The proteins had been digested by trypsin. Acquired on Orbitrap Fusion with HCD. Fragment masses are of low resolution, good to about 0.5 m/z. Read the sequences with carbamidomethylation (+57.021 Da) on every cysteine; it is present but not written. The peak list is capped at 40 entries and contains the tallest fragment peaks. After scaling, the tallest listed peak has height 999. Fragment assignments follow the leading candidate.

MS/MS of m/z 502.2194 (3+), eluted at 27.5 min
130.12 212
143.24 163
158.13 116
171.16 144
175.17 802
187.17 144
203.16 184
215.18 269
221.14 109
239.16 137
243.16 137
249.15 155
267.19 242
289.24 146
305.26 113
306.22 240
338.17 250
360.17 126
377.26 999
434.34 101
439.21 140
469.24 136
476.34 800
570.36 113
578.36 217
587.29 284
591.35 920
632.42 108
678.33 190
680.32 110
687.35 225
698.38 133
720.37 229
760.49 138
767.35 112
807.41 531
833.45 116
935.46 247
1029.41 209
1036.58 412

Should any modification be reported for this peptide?
No reportable modification.

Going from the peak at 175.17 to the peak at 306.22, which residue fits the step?
The step is 131.05; methionine (M) has residue mass 131.04 and matches it.

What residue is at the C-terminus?
R (arginine).

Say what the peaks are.
- 175.17: y1
- 306.22: y2
- 377.26: y3
- 476.34: y4
- 591.35: y5
- 720.37: y6
- 807.41: y7
- 935.46: y8
- 1036.58: y9
- 587.29: y10^2
- 687.35: y12^2
- 203.16: b2
- 469.24: b4
- 570.36: b5
- 698.38: b6
- 1029.41: b9
- 158.13: y1-17
- 289.24: y2-17
- 360.17: y3-17
- 578.36: y10-18^2
- 678.33: y12-18^2
- 680.32: b6-18
- 767.35: b7-18

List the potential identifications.
MAEHTQSEDVAMR (confidence 0.99)

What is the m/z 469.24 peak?
Identity of m/z 469.24: b4 - the first 4 residues (MAEH), charge 1+.

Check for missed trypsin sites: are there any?
No.